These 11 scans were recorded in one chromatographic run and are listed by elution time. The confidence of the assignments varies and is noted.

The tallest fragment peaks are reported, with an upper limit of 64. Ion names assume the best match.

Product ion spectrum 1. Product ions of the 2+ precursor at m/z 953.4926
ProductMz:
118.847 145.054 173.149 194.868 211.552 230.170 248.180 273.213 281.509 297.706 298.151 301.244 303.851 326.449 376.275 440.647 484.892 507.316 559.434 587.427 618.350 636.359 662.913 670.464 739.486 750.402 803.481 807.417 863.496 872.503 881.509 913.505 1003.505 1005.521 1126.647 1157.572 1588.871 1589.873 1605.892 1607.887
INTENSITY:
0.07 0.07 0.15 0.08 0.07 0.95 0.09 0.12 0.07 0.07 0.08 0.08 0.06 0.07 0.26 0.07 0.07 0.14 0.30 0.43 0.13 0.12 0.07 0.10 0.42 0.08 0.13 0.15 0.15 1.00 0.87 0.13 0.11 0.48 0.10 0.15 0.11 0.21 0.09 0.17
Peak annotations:
376.275	y_1 +K[TMT6plex]
507.316	y_2 +M
636.359	y_3 +E
750.402	y_4 +N
807.417	y_5 +G
1005.521	y_7 +PT
587.427	b_1 +[TMT6plex]-K[TMT6plex]
618.350	y_3-H2O
670.464	b_2-CH4SO
803.481	b_3-H3PO4
559.434	a_1
230.170	whole tag
Suggested sequence: [TMT6plex]-K[TMT6plex]M[Oxidation]S[Phospho]PTGNEMK[TMT6plex]
Confidence: 0.99

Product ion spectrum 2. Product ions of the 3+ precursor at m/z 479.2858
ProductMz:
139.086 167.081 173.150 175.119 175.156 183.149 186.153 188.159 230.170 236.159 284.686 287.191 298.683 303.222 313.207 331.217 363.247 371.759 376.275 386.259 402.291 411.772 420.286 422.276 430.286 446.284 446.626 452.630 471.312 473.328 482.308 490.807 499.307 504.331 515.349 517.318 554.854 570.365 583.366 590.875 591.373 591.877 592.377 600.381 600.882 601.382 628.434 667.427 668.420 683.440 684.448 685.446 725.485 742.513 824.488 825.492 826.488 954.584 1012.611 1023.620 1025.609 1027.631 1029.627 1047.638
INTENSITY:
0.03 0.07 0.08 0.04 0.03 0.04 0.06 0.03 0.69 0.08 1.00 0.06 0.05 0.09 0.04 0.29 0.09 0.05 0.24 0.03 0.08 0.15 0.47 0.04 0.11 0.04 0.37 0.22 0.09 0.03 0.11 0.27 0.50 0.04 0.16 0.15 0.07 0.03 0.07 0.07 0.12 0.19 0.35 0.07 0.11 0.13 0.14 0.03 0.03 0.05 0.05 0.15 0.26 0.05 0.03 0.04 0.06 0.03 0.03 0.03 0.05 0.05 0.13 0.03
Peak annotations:
376.275	y_1 +K[TMT6plex]
742.513	y_4 +PIR
371.759	y_4^2
420.286	y_5^2 +P
331.217	b_1 +[TMT6plex]-T
430.286	b_2 +V
515.349	y_2-NH3
628.434	y_3-NH3
725.485	y_4-NH3
363.247	y_4-NH3^2
411.772	y_5-NH3^2
504.331	y_7-H3PO4^2
499.307	b_3-H3PO4
303.222	a_1
402.291	a_2
446.626	p-H3PO4^3
230.170	whole tag
Suggested sequence: [TMT6plex]-TVS[Phospho]PPIRK[TMT6plex]
Confidence: 0.99

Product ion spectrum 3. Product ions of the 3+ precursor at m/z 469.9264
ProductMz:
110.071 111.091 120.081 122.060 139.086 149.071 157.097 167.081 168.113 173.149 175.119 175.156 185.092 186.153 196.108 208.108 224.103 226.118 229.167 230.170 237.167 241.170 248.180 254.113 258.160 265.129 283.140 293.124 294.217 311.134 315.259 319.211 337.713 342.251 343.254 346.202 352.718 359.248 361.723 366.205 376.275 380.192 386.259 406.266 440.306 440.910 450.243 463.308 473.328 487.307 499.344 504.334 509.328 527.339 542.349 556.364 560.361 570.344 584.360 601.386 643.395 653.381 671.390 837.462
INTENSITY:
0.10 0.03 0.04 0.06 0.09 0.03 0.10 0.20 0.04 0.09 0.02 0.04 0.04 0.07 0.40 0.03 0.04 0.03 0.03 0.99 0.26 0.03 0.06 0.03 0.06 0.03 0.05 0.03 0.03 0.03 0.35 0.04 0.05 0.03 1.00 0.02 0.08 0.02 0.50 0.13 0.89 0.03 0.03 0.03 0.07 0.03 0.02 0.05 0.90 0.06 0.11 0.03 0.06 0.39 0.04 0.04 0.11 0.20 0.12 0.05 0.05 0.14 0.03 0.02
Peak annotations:
376.275	y_1 +K[TMT6plex]
473.328	y_2 +P
237.167	y_2^2
560.361	y_3 +S
343.254	b_1 +[TMT6plex]-L
440.306	b_2 +P
527.339	b_3 +S
584.360	b_4 +G
359.248	y_1-NH3
542.349	y_3-H2O
509.328	b_3-H2O
653.381	b_5-H3PO4
837.462	b_7-H3PO4
315.259	a_1
499.344	a_3
556.364	a_4
157.097	int PS-CO
167.081	int PS-H2O
185.092	int PS
230.170	whole tag
Suggested sequence: [TMT6plex]-LPSGS[Phospho]PSPK[TMT6plex]
Confidence: 0.80
Could also be: [TMT6plex]-LPSGSPS[Phospho]PK[TMT6plex] (0.20)
The site of the modification is ambiguous.

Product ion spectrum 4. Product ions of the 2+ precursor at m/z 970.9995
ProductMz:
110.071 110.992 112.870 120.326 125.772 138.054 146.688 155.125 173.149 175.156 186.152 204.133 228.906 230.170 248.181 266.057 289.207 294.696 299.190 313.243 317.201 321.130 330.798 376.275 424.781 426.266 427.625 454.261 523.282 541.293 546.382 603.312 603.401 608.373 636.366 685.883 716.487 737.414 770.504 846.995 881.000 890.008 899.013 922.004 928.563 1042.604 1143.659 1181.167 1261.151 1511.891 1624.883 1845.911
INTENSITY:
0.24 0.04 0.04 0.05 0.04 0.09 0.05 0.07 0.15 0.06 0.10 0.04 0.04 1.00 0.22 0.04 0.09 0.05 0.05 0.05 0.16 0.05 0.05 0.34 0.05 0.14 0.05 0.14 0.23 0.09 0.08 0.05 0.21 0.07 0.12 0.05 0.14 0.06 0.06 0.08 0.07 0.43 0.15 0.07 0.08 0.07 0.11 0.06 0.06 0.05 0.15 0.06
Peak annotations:
376.275	y_1 +K[TMT6plex]
546.382	y_3 +GL
603.401	y_4 +G
716.487	y_5 +I
317.201	b_1 +[TMT6plex]-S
454.261	b_2 +H
541.293	b_3 +S
928.563	y_7-CH4SO
1042.604	y_8-CH4SO
523.282	b_3-H2O
636.366	b_4-H2O
737.414	b_5-H3PO4
289.207	a_1
426.266	a_2
922.004	p-H3PO4^2
110.071	H immonium
230.170	whole tag
Suggested sequence: [TMT6plex]-SHSIT[Phospho]NM[Oxidation]EIGGLK[TMT6plex]
Confidence: 0.85
Could also be: [TMT6plex]-SHS[Phospho]ITNM[Oxidation]EIGGLK[TMT6plex] (0.15)
The site of the modification is ambiguous.

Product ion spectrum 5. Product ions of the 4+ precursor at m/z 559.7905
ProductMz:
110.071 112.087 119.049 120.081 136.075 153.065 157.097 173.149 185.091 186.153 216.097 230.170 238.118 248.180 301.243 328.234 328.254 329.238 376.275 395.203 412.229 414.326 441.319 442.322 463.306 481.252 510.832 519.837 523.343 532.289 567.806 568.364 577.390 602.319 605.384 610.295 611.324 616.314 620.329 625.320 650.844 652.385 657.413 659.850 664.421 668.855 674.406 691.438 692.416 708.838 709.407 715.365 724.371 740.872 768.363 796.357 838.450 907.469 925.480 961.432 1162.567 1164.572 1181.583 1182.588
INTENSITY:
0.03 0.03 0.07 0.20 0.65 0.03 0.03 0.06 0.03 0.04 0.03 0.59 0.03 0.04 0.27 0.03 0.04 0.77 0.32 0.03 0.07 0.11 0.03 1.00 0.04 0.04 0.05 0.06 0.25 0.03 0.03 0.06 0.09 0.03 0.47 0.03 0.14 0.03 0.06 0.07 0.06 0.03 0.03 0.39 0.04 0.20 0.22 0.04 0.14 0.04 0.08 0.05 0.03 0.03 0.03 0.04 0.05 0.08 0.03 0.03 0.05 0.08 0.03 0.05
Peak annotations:
376.275	y_1 +K[TMT6plex]
523.343	y_2 +F
652.385	y_3 +E
709.407	y_4 +G
838.450	y_5 +E
708.838	y_10^2
329.238	b_1 +[TMT6plex]-V
442.322	b_2 +I
605.384	b_3 +Y
692.416	b_4 +S
907.469	y_6-H3PO4
532.289	y_7-H3PO4^2
567.806	y_8-H3PO4^2
611.324	y_9-H3PO4^2
659.850	y_10-H3PO4^2
674.406	b_4-H2O
301.243	a_1
414.326	a_2
577.390	a_3
664.421	a_4
157.097	int PS-CO
185.091	int PS
216.097	int SQ
412.229	int PSAR
112.087	R-NH3 immonium
120.081	F immonium
136.075	Y immonium
230.170	whole tag
Suggested sequence: [TMT6plex]-VIYSQPSARS[Phospho]EGEFK[TMT6plex]
Confidence: 0.90
Could also be: [TMT6plex]-VIYSQPS[Phospho]ARSEGEFK[TMT6plex] (0.10)
The site of the modification is ambiguous.

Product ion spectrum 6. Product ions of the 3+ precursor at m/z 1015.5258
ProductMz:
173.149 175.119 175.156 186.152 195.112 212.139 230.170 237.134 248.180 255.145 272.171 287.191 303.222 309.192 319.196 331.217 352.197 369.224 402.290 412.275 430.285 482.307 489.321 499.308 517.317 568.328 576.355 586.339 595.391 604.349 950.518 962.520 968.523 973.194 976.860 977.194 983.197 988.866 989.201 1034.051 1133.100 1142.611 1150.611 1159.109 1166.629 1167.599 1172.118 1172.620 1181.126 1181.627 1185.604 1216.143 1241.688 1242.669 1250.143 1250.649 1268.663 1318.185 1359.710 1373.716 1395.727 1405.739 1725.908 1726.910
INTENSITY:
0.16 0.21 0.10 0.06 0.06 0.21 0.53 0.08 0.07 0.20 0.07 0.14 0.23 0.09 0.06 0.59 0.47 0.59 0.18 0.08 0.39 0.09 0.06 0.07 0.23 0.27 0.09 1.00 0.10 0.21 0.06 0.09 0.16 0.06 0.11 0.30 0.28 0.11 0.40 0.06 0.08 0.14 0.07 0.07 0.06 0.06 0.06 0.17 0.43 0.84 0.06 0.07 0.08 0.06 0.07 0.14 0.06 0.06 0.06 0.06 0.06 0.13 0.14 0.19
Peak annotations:
175.119	y_1 +R
272.171	y_2 +P
369.224	y_3 +P
482.307	y_4 +I
595.391	y_5 +I
1142.611	y_11
1241.688	y_12 +V
1725.908	y_18
1181.126	y_24^2
331.217	b_1 +[TMT6plex]-T
430.285	b_2 +V
517.317	b_3 +S
255.145	y_2-NH3
352.197	y_3-NH3
1172.118	y_24-H2O^2
1172.620	y_24-NH3^2
412.275	b_2-H2O
499.308	b_3-H2O
586.339	b_4-H3PO4
968.523	b_8-H3PO4
303.222	a_1
402.290	a_2
489.321	a_3
195.112	int PP
230.170	whole tag
1181.627	y_24^2+i
1726.910	y_18+i
Suggested sequence: [TMT6plex]-TVSS[Phospho]PPTSPRPGSAATVSASTSNIIPPR
Confidence: 0.50
Could also be: [TMT6plex]-TVSSPPTS[Phospho]PRPGSAATVSASTSNIIPPR (0.30); [TMT6plex]-TVSSPPT[Phospho]SPRPGSAATVSASTSNIIPPR (0.10)
The site of the modification is ambiguous.

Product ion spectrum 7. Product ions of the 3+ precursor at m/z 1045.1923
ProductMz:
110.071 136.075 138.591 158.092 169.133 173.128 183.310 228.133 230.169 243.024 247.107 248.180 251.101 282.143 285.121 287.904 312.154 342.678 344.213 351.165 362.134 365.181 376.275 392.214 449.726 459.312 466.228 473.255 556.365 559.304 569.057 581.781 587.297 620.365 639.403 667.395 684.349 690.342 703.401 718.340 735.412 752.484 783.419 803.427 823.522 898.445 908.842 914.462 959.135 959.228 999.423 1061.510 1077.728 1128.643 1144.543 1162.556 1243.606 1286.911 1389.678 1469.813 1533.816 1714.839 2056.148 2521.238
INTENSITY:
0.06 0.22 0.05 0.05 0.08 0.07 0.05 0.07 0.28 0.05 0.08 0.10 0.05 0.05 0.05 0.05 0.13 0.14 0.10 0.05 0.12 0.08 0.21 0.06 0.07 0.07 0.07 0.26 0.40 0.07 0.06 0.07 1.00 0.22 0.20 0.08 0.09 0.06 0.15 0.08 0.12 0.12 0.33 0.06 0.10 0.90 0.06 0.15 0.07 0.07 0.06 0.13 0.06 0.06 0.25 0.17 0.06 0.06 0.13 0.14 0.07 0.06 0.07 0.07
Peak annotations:
376.275	y_1 +K[TMT6plex]
620.365	y_3 +PM[Oxidation]
914.462	y_5 +IT[Phospho]
344.213	b_1 +[TMT6plex]-N
473.255	b_2 +E
587.297	b_3 +N
684.349	b_4 +P
783.419	b_5 +V
898.445	b_6 +D
1061.510	b_7 +Y
1162.556	b_8 +T
1389.678	b_10 +VQ
459.312	y_2-CH4SO
556.365	y_3-CH4SO
703.401	y_4-H3PO4
1533.816	y_12-H3PO4
1144.543	b_8-H2O
1243.606	b_9-H2O
559.304	a_3
228.133	int VQ
282.143	int PPS
312.154	int PVD
136.075	Y immonium
230.169	whole tag
Suggested sequence: [TMT6plex]-NENPVDYTVQIPPSTTYAIT[Phospho]PM[Oxidation]K[TMT6plex]
Confidence: 0.99

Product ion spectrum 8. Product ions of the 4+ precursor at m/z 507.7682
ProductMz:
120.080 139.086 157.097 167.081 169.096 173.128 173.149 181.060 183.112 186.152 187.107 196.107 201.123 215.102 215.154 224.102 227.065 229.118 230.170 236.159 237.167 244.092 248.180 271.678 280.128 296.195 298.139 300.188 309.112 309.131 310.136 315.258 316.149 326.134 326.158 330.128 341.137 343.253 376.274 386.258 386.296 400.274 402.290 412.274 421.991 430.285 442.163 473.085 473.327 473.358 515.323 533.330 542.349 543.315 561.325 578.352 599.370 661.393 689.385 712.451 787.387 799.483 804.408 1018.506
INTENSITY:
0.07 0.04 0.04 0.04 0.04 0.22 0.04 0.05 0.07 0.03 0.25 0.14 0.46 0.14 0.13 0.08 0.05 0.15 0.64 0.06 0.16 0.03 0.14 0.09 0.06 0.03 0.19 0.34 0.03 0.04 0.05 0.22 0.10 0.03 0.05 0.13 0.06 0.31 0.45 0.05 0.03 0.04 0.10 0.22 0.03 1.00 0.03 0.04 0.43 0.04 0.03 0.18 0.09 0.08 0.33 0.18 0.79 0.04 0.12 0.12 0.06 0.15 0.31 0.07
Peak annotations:
376.274	y_1 +K[TMT6plex]
473.327	y_2 +P
237.167	y_2^2
343.253	b_1 +[TMT6plex]-I
430.285	b_2 +S
561.325	b_3 +M
689.385	b_4 +Q
804.408	b_5 +D
1018.506	b_7 +VD
542.349	y_3-H3PO4
271.678	y_3-H3PO4^2
599.370	y_4-H3PO4
300.188	y_4-H3PO4^2
712.451	y_5-H3PO4
799.483	y_6-H3PO4
412.274	b_2-H2O
543.315	b_3-H2O
787.387	b_5-NH3
315.258	a_1
402.290	a_2
533.330	a_3
661.393	a_4
173.128	int LS-CO
183.112	int LS-H2O
187.107	int DV-CO
201.123	int LS
215.102	int DV
229.118	int DL
244.092	int QD
298.139	int DLS-H2O
316.149	int DLS
330.128	int DVD
230.170	whole tag
Suggested sequence: [TMT6plex]-ISMQDVDLSLGS[Phospho]PK[TMT6plex]
Confidence: 0.99

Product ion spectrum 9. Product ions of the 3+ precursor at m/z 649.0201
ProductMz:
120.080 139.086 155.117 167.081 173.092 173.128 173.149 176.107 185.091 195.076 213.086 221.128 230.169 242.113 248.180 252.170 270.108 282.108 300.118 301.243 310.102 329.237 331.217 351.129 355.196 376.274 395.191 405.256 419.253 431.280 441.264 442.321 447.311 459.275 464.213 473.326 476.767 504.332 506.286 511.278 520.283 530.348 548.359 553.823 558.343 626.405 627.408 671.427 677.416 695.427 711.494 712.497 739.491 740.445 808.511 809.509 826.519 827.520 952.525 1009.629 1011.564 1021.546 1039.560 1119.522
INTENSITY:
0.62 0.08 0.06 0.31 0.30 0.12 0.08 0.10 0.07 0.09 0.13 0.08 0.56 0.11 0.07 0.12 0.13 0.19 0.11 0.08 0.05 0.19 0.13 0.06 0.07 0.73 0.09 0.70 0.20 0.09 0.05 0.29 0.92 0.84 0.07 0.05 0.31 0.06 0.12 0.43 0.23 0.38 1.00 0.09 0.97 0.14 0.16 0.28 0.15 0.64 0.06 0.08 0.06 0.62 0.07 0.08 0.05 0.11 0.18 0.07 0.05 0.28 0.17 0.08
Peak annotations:
376.274	y_1 +K[TMT6plex]
447.311	y_2 +A
548.359	y_3 +T
695.427	y_4 +F
808.511	y_5 +L
331.217	b_1 +[TMT6plex]-T
459.275	b_2 +Q
558.343	b_3 +V
671.427	b_4 +L
677.416	y_4-H2O
441.264	b_2-H2O
740.445	b_5-H3PO4
952.525	b_7-H3PO4
1039.560	b_8-H3PO4
1119.522	b_8-H2O
431.280	a_2
530.348	a_3
173.092	int TA
185.091	int PD-CO
213.086	int PD
282.108	int PDS-H2O
300.118	int PDS
120.080	F immonium
230.169	whole tag
Suggested sequence: [TMT6plex]-TQVLS[Phospho]PDSLFTAK[TMT6plex]
Confidence: 0.99

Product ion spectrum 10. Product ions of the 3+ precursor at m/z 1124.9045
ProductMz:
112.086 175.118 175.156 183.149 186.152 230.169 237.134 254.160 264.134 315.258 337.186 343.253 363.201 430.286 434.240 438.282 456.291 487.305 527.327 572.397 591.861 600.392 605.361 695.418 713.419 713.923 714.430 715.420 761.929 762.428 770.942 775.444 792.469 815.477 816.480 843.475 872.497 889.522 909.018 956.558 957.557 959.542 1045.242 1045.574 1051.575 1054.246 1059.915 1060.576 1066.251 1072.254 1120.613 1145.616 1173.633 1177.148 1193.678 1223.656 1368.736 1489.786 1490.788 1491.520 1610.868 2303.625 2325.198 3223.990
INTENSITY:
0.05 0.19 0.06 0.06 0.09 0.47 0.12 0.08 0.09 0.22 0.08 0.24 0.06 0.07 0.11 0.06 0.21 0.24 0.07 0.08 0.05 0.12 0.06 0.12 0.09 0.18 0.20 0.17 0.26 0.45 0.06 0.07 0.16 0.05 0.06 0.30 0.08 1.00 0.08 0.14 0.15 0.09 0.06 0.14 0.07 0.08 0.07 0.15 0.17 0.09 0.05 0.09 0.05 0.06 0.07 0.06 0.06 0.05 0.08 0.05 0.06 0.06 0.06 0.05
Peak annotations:
175.118	y_1 +R
456.291	y_4 +PLA
527.327	y_5 +A
695.418	y_7 +PA
792.469	y_8 +P
889.522	y_9 +P
343.253	b_1 +[TMT6plex]-L
430.286	b_2 +S
487.305	b_3 +G
600.392	b_4 +I
714.430	b_5 +N
843.475	b_6 +E
956.558	b_7 +I
605.361	b_9^2 +PR
438.282	y_4-H2O
775.444	y_8-NH3
872.497	y_9-NH3
1173.633	y_12-H3PO4
761.929	b_12-H3PO4^2
315.258	a_1
572.397	a_4
815.477	a_6
254.160	int PR
337.186	int PPAA
363.201	int PPPA
434.240	int PPPAA
112.086	R-NH3 immonium
230.169	whole tag
762.428	b_12-H3PO4^2+i
957.557	b_7+i
Suggested sequence: [TMT6plex]-LSGINEIPRPFS[Phospho]PPVTSNTS[Phospho]PPPAAPLAR
Confidence: 0.70
Could also be: [TMT6plex]-LSGINEIPRPFS[Phospho]PPVTSNT[Phospho]SPPPAAPLAR (0.05); [TMT6plex]-LSGINEIPRPFSPPVTS[Phospho]NTS[Phospho]PPPAAPLAR (0.05); [TMT6plex]-LSGINEIPRPFS[Phospho]PPVTS[Phospho]NTSPPPAAPLAR (0.05)
The site of the modification is ambiguous.

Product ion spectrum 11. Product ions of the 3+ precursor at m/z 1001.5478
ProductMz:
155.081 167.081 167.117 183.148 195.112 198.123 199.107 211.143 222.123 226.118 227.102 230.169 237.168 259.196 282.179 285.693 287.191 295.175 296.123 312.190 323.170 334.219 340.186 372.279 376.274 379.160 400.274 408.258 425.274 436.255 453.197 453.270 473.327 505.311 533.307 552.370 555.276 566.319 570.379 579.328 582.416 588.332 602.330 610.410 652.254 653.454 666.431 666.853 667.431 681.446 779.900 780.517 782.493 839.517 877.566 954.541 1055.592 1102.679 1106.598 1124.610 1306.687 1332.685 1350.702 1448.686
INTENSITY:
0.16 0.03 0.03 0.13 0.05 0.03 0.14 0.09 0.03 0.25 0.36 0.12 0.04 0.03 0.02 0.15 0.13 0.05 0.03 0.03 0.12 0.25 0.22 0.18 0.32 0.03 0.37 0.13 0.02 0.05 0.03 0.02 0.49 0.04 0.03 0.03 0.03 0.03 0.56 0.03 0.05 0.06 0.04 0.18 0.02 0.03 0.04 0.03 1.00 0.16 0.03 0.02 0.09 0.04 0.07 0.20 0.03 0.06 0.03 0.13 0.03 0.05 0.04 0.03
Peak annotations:
376.274	y_1 +K[TMT6plex]
473.327	y_2 +P
237.168	y_2^2
570.379	y_3 +P
285.693	y_3^2
667.431	y_4 +P
334.219	y_4^2
780.517	y_5 +L
877.566	y_6 +P
1102.679	y_9 +PGA
287.191	b_1 +[TMT6plex]-G
400.274	b_2 +I
610.410	b_4 +PL
681.446	b_5 +A
782.493	b_6 +T
839.517	b_7 +G
954.541	b_8 +D
1055.592	b_9 +T
1448.686	b_12 +S[Phospho]PE
552.370	y_3-H2O
1124.610	b_10-H3PO4
1350.702	b_12-H3PO4
259.196	a_1
372.279	a_2
582.416	a_4
653.454	a_5
155.081	int PG
167.117	int PP-CO
183.148	int IP-CO
195.112	int PP
199.107	int PE-CO
211.143	int IP
226.118	int PGA
227.102	int PE
282.179	int PLA
323.170	int PGAP
340.186	int PEL
436.255	int PGAPL
453.197	int PEPE
453.270	int PELL
533.307	int PGAPLP
555.276	int PLATGD
230.169	whole tag
Suggested sequence: [TMT6plex]-GIPLATGDTS[Phospho]PEPELLPGAPLPPPK[TMT6plex]
Confidence: 0.98

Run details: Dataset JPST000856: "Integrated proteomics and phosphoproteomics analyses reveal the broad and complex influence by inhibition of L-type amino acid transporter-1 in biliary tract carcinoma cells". In terms of species, the sample is from Homo sapiens. Conditions of this sample: strain: HuCCT1; material: biliary tract cancer cells; extract: IMAC phosphopeptide enrichment. The sample was digested using trypsin. Tandem mass spectra were obtained on Q Exactive.